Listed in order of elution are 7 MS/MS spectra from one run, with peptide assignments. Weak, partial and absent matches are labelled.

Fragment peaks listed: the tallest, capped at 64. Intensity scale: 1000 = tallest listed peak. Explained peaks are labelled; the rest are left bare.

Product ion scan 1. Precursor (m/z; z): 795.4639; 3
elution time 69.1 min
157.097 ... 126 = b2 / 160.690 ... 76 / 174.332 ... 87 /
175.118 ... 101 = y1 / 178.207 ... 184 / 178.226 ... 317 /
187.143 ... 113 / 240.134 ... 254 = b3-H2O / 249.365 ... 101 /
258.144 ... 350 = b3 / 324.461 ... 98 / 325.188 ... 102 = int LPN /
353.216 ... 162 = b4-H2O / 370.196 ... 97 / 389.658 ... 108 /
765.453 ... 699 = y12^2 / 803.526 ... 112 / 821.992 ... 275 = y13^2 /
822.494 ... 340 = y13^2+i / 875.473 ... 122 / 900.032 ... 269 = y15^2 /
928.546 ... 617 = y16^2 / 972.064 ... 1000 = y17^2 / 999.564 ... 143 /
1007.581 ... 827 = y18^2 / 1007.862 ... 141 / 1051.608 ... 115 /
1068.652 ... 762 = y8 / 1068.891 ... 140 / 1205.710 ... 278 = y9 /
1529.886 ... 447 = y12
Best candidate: GVTIASGGVLPNIHPELLAK[+114.0429]KR (0.60); alternatively GVTIASGGVLPNIHPELLAKK[+114.0429]R (0.40)

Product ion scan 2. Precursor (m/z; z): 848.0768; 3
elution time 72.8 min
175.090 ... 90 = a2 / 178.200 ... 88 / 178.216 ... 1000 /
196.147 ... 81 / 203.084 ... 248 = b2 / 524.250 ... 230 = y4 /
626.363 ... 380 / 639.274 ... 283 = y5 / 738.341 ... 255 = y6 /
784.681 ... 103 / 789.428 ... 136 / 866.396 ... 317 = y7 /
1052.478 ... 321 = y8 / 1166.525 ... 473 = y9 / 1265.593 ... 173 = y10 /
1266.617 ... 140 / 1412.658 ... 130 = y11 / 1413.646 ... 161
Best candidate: MAIQTQQSK[+114.0429]FVNWQVDGEYR (0.90)
Cleavages seen: 9 of 19

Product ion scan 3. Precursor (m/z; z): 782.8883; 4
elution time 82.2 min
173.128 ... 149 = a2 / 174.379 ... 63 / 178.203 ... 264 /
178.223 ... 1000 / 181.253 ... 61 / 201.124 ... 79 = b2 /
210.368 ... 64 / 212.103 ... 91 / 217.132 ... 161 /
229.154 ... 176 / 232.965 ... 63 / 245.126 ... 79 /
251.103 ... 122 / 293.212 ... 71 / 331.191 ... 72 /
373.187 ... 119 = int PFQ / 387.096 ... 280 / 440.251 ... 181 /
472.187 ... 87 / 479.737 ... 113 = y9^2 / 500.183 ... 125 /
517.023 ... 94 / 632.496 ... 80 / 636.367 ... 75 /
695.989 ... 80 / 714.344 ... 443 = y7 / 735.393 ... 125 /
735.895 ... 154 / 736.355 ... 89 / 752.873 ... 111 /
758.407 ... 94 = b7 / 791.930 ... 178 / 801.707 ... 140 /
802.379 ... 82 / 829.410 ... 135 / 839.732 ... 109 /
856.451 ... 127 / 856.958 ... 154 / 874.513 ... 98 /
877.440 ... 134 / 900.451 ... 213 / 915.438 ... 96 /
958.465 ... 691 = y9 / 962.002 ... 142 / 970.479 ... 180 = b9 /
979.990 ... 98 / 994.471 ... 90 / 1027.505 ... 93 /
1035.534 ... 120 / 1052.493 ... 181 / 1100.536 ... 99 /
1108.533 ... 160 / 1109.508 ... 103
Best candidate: SINKLDSPDPFK[+114.0429]LNDPFQPFPGNDSPK (0.60)

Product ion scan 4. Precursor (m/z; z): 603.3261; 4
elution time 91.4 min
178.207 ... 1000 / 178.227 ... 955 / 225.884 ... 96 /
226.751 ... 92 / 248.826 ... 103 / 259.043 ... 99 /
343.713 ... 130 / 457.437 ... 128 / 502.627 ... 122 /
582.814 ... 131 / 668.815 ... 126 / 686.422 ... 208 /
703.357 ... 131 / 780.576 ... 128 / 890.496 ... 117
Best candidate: no peptide assigned

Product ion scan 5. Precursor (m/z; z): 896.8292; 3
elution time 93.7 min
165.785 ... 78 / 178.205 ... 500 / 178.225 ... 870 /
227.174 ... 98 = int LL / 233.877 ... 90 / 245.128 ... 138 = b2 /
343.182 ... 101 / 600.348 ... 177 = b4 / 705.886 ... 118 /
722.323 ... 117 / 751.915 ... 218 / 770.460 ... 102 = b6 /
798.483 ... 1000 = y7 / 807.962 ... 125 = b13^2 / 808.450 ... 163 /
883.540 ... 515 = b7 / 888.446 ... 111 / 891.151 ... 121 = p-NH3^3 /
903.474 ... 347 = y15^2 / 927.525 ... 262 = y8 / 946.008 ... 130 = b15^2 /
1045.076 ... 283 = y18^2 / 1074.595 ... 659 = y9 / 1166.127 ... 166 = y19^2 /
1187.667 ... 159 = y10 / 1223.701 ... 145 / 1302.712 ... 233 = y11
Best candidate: FPLK[+114.0429]GLLPYDKDLFEPQTALLR (0.90)
Cleavages seen: 10 of 21

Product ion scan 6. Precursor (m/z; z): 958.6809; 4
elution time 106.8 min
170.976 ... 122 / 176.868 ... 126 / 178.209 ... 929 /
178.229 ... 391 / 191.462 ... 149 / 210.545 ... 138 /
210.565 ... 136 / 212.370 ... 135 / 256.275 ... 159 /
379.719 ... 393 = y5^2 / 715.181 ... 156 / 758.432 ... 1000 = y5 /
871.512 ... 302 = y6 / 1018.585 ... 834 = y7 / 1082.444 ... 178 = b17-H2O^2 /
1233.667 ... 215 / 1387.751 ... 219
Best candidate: C[+57.0215]TEDMTEDELREFFSQYGDVM[+15.9949]DVFIPK[+114.0429]PFR (0.30); alternatively C[+57.0215]TEDM[+15.9949]TEDELREFFSQYGDVMDVFIPK[+114.0429]PFR (0.25)

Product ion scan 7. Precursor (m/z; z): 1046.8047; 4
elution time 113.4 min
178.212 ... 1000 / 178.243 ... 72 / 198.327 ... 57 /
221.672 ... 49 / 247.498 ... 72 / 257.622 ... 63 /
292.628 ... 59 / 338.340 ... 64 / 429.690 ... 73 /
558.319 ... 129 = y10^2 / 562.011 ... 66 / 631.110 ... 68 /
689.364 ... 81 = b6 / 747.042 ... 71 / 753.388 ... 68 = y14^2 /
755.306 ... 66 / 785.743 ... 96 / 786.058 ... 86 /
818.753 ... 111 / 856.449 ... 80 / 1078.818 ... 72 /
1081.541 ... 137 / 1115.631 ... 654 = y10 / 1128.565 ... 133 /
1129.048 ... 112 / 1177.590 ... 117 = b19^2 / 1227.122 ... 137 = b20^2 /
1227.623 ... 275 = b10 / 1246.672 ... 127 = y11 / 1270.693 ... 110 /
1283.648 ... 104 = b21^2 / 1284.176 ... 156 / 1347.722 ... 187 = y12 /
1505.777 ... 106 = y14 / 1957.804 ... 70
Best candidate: GFKDQIYDIFQK[+114.0429]LNSNTQVVLLSATMPSDVLEVTKK (0.80); alternatively GFK[+114.0429]DQIYDIFQKLNSNTQVVLLSATMPSDVLEVTKK (0.10)

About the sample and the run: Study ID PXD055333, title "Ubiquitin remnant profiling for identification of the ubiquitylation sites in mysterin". Organism of origin: Homo sapiens. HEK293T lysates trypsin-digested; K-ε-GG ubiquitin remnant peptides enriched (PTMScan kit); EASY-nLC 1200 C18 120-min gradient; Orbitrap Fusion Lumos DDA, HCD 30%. Recorded for this sample: strain: HEK293T; material: cells; genotype: mysterin RING finger mutant (H4014N) overexpression; extract: K-ε-GG ubiquitin remnant peptide enrichment. Protease used: trypsin. The peptide ions were fragmented by HCD; the mass spectrometer was Orbitrap Fusion Lumos.